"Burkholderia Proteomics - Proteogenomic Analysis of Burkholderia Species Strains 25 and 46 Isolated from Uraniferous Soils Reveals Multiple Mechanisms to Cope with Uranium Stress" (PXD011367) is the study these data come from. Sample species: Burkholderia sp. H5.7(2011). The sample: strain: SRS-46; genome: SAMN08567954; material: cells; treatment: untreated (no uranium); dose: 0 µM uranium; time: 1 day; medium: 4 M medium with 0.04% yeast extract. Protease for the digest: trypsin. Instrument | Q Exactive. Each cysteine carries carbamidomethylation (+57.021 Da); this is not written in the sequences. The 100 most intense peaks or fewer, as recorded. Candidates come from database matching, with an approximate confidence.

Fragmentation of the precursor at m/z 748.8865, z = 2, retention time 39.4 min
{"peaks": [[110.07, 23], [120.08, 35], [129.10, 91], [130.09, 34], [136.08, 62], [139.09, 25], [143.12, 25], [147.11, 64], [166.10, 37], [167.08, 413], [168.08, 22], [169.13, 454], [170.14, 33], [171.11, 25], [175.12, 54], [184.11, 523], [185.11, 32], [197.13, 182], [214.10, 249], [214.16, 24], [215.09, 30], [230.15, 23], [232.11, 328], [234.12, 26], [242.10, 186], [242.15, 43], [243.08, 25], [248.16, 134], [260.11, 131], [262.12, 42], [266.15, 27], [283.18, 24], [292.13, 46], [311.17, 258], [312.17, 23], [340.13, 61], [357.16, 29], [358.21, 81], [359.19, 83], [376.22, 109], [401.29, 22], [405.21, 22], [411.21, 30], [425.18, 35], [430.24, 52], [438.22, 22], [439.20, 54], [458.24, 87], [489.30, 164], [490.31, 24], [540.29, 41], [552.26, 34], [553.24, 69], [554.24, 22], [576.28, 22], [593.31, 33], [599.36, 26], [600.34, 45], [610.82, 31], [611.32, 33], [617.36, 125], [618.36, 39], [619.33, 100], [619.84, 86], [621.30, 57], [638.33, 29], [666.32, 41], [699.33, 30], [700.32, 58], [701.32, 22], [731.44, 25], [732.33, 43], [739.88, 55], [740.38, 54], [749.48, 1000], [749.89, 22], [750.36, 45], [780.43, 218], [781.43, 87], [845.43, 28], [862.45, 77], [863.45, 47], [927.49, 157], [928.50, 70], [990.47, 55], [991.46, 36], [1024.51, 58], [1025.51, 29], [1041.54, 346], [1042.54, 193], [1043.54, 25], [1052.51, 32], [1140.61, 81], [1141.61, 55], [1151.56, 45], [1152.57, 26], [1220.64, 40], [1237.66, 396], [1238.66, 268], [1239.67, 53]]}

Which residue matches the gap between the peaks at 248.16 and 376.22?
With a residue mass of 128.06, glutamine (Q) matches the gap of 128.06.

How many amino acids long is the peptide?
12 residues long.

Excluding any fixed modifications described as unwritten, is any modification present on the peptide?
No, none to report.

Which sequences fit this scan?
QMPVNFYQIQTK
Chance of being right: 99%

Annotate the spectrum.
147.11,y1
248.16,y2
376.22,y3
489.30,y4
617.36,y5
780.43,y6
927.49,y7
1041.54,y8
1140.61,y9
1237.66,y10
619.33,y10^2
260.11,b2
357.16,b3
129.10,y1-18
130.09,y1-17
230.15,y2-18
358.21,y3-18
359.19,y3-17
600.34,y5-17
1024.51,y8-17
1220.64,y10-17
610.82,y10-17^2
242.10,b2-18
243.08,b2-17
340.13,b3-17
438.22,b4-18
439.20,b4-17
552.26,b5-18
553.24,b5-17
699.33,b6-18
700.32,b6-17
232.11,a2
739.88,precursor-18^2
169.13,int(PV-28)
197.13,int(PV)
214.16,int(QI-28)
234.12,int(NF-28)
242.15,int(QI)
262.12,int(NF)
292.13,int(YQ)
311.17,int(PVN)
405.21,int(YQI)
425.18,int(NFY)
458.24,int(PVNF)
621.30,int(PVNFY)
120.08,imm(F)
136.08,imm(Y)
170.14,int(PV-28) 13C
312.17,int(PVN) 13C
490.31,y4 13C
554.24,b5-17 13C
618.36,y5 13C
619.84,y10^2 13C
701.32,b6-17 13C
740.38,precursor-18^2 13C
781.43,y6 13C
928.50,y7 13C
1025.51,y8-17 13C
1042.54,y8 13C
1043.54,y8 13C2
1141.61,y9 13C
1238.66,y10 13C
1239.67,y10 13C2

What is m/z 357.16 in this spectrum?
That's b3 at m/z 357.16, in other words the first 3 residues (QMP), charge 1+.

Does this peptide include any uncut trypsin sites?
No missed sites.

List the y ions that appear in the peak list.
y1, y2, y3, y4, y5, y6, y7, y8, y9 and y10.